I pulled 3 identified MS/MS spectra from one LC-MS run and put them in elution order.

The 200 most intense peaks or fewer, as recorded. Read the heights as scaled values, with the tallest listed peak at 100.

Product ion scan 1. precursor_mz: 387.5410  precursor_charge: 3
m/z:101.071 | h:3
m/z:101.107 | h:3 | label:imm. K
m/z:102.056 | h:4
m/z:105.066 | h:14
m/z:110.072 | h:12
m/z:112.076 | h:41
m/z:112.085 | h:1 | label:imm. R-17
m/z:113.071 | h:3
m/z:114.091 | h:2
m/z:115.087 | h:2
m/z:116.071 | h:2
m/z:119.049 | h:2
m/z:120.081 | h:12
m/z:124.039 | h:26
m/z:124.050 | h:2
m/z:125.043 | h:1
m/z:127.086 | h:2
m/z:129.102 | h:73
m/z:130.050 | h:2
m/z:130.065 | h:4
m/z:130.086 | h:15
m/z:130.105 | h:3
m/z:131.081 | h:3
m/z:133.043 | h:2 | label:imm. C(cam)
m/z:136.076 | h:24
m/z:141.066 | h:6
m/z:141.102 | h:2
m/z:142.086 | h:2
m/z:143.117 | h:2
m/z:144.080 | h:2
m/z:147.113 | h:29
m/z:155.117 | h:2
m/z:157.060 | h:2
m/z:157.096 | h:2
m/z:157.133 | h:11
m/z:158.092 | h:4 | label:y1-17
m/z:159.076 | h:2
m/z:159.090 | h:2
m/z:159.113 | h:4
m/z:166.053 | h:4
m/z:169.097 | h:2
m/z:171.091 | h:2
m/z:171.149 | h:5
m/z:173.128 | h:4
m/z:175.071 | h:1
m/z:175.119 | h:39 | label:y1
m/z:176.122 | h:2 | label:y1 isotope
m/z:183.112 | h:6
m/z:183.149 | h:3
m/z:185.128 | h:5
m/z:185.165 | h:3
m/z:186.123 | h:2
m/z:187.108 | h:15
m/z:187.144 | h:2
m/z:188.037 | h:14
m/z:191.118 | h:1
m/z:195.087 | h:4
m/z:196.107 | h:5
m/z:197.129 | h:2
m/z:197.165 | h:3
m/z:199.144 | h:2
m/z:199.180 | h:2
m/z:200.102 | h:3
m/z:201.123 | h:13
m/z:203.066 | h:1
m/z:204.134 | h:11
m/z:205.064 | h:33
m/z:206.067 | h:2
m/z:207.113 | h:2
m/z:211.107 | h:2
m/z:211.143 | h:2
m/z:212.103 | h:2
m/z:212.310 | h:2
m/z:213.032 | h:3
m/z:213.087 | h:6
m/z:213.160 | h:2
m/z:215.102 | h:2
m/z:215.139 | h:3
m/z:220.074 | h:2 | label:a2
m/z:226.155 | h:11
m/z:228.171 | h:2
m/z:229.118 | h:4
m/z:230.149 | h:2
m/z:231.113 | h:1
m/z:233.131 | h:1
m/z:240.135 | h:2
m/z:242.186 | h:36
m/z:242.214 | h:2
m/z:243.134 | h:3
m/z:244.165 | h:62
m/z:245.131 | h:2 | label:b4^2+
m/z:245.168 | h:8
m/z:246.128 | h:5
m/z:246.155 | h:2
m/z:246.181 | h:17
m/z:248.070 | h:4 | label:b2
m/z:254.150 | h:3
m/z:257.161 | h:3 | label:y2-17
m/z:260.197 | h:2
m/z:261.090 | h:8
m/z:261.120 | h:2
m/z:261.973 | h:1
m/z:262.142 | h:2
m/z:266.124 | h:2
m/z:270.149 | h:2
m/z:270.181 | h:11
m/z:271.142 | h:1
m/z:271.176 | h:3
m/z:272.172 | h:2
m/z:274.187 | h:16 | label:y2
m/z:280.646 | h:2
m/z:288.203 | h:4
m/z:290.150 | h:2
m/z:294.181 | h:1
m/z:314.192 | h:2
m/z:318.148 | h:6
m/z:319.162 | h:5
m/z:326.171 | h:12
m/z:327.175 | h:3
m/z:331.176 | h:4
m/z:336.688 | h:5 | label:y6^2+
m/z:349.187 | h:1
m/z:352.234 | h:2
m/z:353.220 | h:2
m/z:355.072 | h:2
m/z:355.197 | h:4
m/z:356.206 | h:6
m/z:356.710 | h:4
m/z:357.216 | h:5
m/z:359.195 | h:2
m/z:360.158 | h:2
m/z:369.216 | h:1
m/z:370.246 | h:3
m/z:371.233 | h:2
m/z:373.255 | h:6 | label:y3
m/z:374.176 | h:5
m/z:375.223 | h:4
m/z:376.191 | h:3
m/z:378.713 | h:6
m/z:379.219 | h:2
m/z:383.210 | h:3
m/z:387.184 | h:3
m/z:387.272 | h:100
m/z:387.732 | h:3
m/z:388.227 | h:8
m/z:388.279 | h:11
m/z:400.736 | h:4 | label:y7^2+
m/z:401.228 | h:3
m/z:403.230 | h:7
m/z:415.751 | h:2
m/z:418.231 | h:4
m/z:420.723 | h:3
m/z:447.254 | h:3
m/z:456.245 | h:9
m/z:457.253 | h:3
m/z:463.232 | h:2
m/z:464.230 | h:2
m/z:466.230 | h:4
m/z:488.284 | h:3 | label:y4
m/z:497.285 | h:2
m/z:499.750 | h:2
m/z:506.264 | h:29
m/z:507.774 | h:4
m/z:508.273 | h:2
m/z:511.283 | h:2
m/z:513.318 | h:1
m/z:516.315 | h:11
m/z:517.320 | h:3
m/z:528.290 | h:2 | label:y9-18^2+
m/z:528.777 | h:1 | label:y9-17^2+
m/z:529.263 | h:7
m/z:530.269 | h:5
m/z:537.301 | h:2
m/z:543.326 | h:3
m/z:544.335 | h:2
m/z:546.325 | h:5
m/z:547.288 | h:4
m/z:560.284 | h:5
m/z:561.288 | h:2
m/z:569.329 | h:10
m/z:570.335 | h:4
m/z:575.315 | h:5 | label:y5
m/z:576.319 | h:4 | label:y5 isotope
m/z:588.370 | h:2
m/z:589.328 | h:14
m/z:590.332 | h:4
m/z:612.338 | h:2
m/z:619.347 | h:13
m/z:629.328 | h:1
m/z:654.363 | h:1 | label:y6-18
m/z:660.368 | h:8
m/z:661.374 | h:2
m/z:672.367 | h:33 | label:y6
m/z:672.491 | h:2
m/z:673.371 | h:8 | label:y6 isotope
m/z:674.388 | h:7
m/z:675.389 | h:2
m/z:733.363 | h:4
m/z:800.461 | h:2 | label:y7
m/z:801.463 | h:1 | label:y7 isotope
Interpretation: SC[+57.0215]LKPSDVVR
Posterior probability: 90%
Calculated mass: 1159.6019 Da
Precursor mass error: -0.7 ppm

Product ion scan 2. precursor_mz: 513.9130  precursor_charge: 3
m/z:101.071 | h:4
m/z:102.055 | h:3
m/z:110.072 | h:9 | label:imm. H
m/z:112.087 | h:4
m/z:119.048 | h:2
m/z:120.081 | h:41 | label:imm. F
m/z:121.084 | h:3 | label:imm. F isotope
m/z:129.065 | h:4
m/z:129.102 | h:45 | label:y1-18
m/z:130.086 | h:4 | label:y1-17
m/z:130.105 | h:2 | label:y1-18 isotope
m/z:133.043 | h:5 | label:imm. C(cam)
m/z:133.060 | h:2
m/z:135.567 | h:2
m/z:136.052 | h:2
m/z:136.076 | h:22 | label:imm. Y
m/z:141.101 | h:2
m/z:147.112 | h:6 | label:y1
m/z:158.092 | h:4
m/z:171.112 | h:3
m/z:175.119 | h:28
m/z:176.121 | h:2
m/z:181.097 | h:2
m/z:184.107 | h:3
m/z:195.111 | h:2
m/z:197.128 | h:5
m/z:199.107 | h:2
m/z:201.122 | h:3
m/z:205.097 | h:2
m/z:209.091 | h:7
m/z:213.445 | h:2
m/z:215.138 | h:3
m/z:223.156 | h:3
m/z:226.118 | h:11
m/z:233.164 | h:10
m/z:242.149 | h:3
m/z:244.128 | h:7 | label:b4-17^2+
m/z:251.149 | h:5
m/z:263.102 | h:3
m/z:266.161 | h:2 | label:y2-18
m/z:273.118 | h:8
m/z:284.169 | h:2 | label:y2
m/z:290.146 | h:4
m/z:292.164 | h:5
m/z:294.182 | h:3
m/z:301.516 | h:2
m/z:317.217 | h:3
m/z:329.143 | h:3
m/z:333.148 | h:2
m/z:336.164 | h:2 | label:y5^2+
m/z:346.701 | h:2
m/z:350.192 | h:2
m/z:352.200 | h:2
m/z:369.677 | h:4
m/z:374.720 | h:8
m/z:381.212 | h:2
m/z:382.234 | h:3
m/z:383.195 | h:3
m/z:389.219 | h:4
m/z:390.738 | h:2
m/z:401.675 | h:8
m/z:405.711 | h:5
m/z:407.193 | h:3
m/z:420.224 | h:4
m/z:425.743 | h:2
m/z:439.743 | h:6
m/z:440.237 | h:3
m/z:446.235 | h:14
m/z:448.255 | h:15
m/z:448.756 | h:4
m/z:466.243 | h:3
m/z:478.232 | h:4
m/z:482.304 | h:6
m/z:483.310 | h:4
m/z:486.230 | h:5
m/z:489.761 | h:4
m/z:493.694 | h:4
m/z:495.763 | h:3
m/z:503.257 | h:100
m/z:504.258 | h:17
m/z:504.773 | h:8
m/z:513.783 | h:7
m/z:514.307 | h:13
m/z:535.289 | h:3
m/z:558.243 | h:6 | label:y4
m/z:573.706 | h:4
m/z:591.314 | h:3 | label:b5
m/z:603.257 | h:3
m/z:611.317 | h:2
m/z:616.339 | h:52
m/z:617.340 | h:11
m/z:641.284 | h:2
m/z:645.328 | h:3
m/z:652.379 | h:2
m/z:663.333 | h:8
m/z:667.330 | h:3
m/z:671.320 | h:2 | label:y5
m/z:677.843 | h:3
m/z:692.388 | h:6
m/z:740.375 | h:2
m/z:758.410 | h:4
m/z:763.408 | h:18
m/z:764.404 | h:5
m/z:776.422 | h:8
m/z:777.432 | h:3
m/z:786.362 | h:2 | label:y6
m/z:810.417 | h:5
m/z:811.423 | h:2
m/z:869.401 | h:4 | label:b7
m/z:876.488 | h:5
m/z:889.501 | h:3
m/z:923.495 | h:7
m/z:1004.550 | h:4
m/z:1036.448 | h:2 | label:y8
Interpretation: KFDLSYDLNC[+57.0215]HK
Posterior probability: 98%
Calculated mass: 1538.7188 Da
Precursor mass error: -1.0 ppm
Probable second peptide in the scan: DKYKQIFLGGVDR [z=3] - y1 175.119, y2 290.146, b3 407.193, y4 446.235, y5 503.257, b4 535.289, y6 616.339, y7 763.408, b6 776.422, y8 876.488, b7 923.495, y9 1004.550

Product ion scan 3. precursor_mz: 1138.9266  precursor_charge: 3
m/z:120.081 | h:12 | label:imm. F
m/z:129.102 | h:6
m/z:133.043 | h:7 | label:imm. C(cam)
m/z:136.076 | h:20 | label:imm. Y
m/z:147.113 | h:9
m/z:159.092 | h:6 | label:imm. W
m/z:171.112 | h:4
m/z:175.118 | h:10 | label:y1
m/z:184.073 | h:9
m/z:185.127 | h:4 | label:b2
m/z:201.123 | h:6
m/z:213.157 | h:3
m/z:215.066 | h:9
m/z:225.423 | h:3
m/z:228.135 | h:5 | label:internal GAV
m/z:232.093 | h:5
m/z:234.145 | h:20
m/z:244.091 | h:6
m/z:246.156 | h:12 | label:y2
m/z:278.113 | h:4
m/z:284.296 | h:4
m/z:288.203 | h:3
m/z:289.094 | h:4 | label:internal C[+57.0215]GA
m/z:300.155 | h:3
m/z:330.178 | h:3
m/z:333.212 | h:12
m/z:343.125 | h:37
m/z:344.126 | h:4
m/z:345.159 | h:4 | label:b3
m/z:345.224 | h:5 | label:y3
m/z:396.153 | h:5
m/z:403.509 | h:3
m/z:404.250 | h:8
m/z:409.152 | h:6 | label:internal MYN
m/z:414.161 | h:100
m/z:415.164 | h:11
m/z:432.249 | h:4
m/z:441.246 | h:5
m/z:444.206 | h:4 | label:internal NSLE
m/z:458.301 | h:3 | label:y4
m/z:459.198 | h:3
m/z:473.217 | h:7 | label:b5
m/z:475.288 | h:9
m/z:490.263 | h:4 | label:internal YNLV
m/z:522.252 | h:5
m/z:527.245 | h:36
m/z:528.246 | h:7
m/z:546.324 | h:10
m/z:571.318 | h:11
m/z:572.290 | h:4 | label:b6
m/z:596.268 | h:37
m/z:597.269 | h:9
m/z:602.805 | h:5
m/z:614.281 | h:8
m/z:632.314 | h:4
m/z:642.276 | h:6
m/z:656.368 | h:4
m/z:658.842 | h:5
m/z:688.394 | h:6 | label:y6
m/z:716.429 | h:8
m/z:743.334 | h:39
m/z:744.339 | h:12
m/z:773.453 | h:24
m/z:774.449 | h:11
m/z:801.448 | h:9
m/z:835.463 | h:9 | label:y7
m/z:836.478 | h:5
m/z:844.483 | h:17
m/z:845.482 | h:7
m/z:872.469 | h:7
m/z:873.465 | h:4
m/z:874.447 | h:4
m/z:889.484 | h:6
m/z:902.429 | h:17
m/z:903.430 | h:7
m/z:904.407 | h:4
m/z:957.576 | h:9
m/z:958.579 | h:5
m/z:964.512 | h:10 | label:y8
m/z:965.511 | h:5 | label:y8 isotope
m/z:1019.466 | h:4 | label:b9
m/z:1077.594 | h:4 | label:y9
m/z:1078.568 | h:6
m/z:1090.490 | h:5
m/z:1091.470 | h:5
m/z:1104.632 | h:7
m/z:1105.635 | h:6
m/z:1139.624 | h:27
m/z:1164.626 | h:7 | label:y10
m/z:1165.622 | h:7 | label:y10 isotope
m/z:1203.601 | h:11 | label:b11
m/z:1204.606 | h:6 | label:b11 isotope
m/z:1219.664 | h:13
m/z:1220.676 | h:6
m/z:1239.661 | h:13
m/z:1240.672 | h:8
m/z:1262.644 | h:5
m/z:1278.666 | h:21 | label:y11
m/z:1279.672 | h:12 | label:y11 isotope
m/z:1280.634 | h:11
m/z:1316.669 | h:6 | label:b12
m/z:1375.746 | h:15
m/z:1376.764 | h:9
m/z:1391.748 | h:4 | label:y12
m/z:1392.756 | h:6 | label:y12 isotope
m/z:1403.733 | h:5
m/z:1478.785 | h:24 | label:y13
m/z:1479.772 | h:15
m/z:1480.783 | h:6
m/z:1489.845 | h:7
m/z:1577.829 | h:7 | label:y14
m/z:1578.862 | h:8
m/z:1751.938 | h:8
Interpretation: ALC[+57.0215]GAVNFWAIIMYNLVSLNSLEFTELVAR
Posterior probability: 99%
Calculated mass: 3413.7516 Da
Precursor mass error: +1.9 ppm

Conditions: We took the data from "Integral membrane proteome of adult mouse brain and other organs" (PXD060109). The biological material was derived from Mus musculus. Conditions of this sample: genotype: wild type; material: heart; extract: integral membrane fraction (carbonate-extracted); time: adult. The sample was digested using trypsin.